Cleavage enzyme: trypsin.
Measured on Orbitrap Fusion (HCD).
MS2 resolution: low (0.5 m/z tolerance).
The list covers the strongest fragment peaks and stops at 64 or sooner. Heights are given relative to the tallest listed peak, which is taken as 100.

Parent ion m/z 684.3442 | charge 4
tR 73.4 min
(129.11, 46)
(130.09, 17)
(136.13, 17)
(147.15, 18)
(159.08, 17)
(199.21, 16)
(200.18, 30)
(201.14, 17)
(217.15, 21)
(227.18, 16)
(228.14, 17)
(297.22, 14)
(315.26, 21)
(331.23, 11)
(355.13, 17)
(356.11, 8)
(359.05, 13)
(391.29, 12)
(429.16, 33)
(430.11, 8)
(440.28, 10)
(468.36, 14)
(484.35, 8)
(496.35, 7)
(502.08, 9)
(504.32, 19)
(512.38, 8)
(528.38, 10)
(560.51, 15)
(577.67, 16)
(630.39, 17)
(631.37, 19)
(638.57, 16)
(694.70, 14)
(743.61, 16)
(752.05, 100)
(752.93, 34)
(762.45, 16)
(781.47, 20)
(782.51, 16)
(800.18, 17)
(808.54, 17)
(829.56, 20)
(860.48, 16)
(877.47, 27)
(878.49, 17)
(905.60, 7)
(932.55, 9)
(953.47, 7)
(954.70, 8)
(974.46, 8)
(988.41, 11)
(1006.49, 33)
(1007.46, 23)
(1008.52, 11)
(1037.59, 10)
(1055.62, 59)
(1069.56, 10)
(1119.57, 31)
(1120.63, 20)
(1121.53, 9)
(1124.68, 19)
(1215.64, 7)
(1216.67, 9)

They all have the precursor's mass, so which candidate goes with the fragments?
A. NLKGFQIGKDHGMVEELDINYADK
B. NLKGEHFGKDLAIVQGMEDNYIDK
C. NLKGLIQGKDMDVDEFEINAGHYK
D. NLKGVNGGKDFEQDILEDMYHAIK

D, that is, NLKGVNGGKDFEQDILEDMYHAIK. The number of matched b and y ions is 8 for A, 6 for B, 4 for C and 17 for D.

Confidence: secure
Ions assigned: y1-H2O (129.11), Imm-Y (136.13), y1 (147.15), a2 (200.18), b2 (228.14), y3 (331.23), y4 (468.36), a5 (484.35), b5 (512.38), y9++ (560.51), b12++ (630.39), y5 (631.37), b13++ (694.70), b14++ (752.05), y6 (762.45), b15++ (808.54), y7 (877.47), y7 13C (878.49), y8 (1006.49), y8 13C (1007.46), y9 (1119.57), y9 13C (1120.63), y10-NH3 (1215.64)